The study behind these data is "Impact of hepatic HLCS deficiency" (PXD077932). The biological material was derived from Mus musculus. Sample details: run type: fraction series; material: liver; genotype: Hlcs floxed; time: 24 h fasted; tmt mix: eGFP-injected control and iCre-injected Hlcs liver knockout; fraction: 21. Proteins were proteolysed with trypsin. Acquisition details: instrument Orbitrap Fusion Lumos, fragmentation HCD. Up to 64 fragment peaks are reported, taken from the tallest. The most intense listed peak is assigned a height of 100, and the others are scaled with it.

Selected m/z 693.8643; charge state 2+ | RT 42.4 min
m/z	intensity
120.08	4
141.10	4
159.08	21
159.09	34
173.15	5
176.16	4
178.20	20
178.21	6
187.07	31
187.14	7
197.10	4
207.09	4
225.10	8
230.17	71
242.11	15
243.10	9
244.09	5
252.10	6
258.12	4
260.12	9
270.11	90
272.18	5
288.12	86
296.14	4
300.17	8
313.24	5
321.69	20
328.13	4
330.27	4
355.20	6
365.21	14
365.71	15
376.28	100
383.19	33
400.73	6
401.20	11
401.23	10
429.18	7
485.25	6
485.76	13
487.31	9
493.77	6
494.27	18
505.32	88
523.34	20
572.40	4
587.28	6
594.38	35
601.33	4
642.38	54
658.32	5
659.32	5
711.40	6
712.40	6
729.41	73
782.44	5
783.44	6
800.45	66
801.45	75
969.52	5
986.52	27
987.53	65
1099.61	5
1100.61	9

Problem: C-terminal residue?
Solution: K = lysine.

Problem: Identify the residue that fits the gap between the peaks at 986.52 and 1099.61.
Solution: Gap of 113.09 observed, consistent with residue mass 113.08 for leucine or isoleucine (L/I).

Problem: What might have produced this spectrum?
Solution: DATLWASHEK[TMT6plex] (0.99)

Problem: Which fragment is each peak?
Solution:
  159.08 a2
  159.09 immonium W
  187.07 b2
  197.10 SH-CO internal
  207.09 SH-H2O internal
  225.10 SH internal
  230.17 cleaved tag
  258.12 WA internal
  260.12 a3
  270.11 b3-H2O
  272.18 LW-CO internal
  288.12 b3
  296.14 ASH internal
  300.17 LW internal
  376.28 y1
  383.19 b4-H2O
  400.73 y5^2
  401.20 b4
  485.25 y6-NH3^2
  487.31 y2-H2O
  493.77 y6^2
  505.32 y2
  587.28 b5
  642.38 y3
  658.32 b6
  711.40 y4-H2O
  729.41 y4
  782.44 y5-H2O
  800.45 y5
  986.52 y6
  1099.61 y7

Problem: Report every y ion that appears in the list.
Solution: y1, y2, y3, y4, y5, y6 and y7.

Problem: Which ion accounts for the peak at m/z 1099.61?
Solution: What appears at m/z 1099.61 is y7, namely the last 7 residues (LWASHEK), charge 1+.

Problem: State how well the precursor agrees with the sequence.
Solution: m/z calculated: 693.8644. Resulting error: -0.1 ppm.

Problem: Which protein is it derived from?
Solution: Serine hydroxymethyltransferase, cytosolic (Shmt1, P50431), residues 5 to 14.